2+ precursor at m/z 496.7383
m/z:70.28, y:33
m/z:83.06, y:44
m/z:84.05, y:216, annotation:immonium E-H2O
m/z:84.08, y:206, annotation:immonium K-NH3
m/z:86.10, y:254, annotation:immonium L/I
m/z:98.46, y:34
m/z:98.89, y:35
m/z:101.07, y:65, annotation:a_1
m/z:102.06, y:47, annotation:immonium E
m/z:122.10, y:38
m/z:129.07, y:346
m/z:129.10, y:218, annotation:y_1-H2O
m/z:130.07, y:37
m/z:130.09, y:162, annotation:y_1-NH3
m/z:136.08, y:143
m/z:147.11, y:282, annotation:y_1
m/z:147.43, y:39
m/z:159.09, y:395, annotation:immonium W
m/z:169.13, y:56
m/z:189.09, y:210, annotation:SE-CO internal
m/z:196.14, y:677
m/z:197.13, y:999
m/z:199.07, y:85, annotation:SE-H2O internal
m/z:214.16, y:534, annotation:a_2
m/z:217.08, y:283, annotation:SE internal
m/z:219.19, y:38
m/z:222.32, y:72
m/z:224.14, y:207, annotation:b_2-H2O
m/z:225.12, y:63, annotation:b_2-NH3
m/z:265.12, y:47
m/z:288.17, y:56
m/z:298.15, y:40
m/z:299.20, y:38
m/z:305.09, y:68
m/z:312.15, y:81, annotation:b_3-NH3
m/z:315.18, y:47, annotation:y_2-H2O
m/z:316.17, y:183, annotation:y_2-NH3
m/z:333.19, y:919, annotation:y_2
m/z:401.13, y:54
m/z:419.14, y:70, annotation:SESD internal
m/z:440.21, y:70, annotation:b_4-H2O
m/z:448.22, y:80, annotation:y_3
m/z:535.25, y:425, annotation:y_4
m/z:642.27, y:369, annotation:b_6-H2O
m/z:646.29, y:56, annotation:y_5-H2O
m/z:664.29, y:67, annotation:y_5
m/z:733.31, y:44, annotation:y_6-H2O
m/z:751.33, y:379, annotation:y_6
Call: QISESDWK (high, 99%)
Elemental formula: C43H65N11O16
Calculated monoisotopic mass: 991.4611 Da
Precursor mass error: +1.0 ppm
Share of listed intensity explained: 68%
Protein's organism: Sordaria macrospora

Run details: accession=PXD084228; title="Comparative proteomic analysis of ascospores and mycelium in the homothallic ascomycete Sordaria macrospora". organism=Sordaria macrospora. Sample details: genotype: wild type; medium: SWG medium. Cleavage enzyme: trypsin. The instrument in this experiment was Q Exactive HF; ions were fragmented by HCD.